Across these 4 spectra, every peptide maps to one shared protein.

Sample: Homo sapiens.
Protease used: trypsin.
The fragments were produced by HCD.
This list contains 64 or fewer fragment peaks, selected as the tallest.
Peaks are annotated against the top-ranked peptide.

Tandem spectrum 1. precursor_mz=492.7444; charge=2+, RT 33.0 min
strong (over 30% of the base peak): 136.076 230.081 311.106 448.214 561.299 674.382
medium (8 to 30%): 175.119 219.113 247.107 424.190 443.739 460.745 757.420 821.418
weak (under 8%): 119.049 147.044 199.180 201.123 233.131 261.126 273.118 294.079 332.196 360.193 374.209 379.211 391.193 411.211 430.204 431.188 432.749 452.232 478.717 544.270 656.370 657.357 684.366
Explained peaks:
| m/z | ion |
|---|---|
| 175.119 | y1 +R |
| 391.193 | y3 +TD |
| 448.214 | y4 +G |
| 561.299 | y5 +L |
| 674.382 | y6 +I |
| 821.418 | y7 +M[+15.9949] |
| 411.211 | y7++ |
| 311.106 | b2 +YM[+15.9949] |
| 424.190 | b3 +I |
| 273.118 | y2-NH3 |
| 430.204 | y4-H2O |
| 431.188 | y4-NH3 |
| 544.270 | y5-NH3 |
| 656.370 | y6-H2O |
| 657.357 | y6-NH3 |
| 757.420 | y7-CH4SO |
| 379.211 | y7-CH4SO++ |
| 247.107 | b2-CH4SO |
| 360.193 | b3-CH4SO |
| 460.745 | prec-CH4SO++ |
| 233.131 | int(M[+15.9949]I-CO) |
| 261.126 | int(M[+15.9949]I) |
| 374.209 | int(M[+15.9949]IL) |
| 136.076 | Y immonium |
Putative peptide: YM[+15.9949]ILGTDR - 99%

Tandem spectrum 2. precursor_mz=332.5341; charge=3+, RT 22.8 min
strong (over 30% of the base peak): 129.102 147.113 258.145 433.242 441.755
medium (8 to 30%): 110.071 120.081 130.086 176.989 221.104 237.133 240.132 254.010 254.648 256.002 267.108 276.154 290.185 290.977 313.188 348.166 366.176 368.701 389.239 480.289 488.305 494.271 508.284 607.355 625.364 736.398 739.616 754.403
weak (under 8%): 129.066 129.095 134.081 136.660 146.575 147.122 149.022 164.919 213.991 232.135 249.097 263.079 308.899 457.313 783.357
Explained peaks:
| m/z | ion |
|---|---|
| 147.113 | y1 +K |
| 276.154 | y2 +E |
| 389.239 | y3 +I |
| 488.305 | y4 +V |
| 625.364 | y5 +H |
| 313.188 | y5++ |
| 754.403 | y6 +E |
| 441.755 | y7++ +K |
| 508.284 | b4 |
| 254.648 | b4++ |
| 607.355 | b5 +V |
| 129.102 | y1-H2O |
| 130.086 | y1-NH3 |
| 258.145 | y2-H2O |
| 736.398 | y6-H2O |
| 368.701 | y6-H2O++ |
| 433.242 | y7-NH3++ |
| 480.289 | a4 |
| 237.133 | int(HV) |
| 249.097 | int(EH-H2O) |
| 267.108 | int(EH) |
| 348.166 | int(EHV-H2O) |
| 366.176 | int(EHV) |
| 494.271 | int(KEHV) |
| 110.071 | H immonium |
Putative peptide: LKEHVIEK - 99%

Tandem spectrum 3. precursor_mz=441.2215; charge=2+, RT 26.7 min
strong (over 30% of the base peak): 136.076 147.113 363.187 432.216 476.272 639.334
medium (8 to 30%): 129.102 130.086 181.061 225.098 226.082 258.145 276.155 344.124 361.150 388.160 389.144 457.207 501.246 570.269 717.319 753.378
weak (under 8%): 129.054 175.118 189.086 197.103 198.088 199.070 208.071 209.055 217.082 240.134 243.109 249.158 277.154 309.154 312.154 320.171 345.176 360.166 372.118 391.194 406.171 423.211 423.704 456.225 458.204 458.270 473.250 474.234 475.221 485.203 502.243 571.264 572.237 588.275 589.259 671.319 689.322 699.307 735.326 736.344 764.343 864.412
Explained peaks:
| m/z | ion |
|---|---|
| 147.113 | y1 +K |
| 276.155 | y2 +E |
| 363.187 | y3 +S |
| 476.272 | y4 +L |
| 639.334 | y5 +Y |
| 320.171 | y5++ |
| 753.378 | y6 +N |
| 243.109 | b2 +QN |
| 406.171 | b3 +Y |
| 735.326 | b6 +LSE |
| 129.102 | y1-H2O |
| 130.086 | y1-NH3 |
| 258.145 | y2-H2O |
| 345.176 | y3-H2O |
| 736.344 | y6-NH3 |
| 225.098 | b2-H2O |
| 226.082 | b2-NH3 |
| 388.160 | b3-H2O |
| 389.144 | b3-NH3 |
| 501.246 | b4-H2O |
| 588.275 | b5-H2O |
| 589.259 | b5-NH3 |
| 717.319 | b6-H2O |
| 432.216 | prec-H2O++ |
| 189.086 | int(SE-CO) |
| 199.070 | int(SE-H2O) |
| 217.082 | int(SE) |
| 249.158 | int(YL-CO) |
| 277.154 | int(YL) |
| 136.076 | Y immonium |
Putative peptide: QNYLSEK - 99%

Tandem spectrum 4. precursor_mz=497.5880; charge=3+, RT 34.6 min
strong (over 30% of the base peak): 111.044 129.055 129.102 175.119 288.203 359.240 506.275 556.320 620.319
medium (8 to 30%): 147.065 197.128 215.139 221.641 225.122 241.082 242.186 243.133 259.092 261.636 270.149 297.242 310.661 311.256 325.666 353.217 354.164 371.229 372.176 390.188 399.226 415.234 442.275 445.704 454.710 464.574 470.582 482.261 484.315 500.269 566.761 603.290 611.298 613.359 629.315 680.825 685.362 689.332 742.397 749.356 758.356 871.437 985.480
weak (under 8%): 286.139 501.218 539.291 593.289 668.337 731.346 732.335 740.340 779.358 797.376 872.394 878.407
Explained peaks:
| m/z | ion |
|---|---|
| 175.119 | y1 +R |
| 288.203 | y2 +L |
| 359.240 | y3 +A |
| 506.275 | y4 +M[+15.9949] |
| 620.319 | y5 +N |
| 310.661 | y5++ |
| 749.356 | y6 +E |
| 878.407 | y7 +E |
| 689.332 | y11++ |
| 242.186 | b2 +LK |
| 371.229 | b3 +E |
| 484.315 | b4 +L |
| 613.359 | b5 +E |
| 742.397 | b6 +E |
| 871.437 | b7 +E |
| 985.480 | b8 +N |
| 566.761 | b9++ +M[+15.9949] |
| 442.275 | y4-CH4SO |
| 556.320 | y5-CH4SO |
| 603.290 | y5-NH3 |
| 685.362 | y6-CH4SO |
| 731.346 | y6-H2O |
| 732.335 | y6-NH3 |
| 680.825 | y11-NH3++ |
| 353.217 | b3-H2O |
| 215.139 | int(EL-CO) |
| 225.122 | int(EL-H2O) |
| 241.082 | int(EE-H2O) |
| 243.133 | int(EL) |
| 259.092 | int(EE) |
| 354.164 | int(ELE-H2O) |
| 372.176 | int(ELE) |
| 500.269 | int(KELE) |
| 501.218 | int(ELEE) |
Putative peptide: LKELEEENM[+15.9949]ALR - 99%

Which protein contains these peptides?
Trafficking kinesin-binding protein 2 (TRAK2, O60296).

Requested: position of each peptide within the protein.
YMILGTDR (94-101), LKELEEENMALR (217-228), LKEHVIEK (298-305), QNYLSEK (494-500).

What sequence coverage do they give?
They account for 35 of the protein's 914 residues (4%).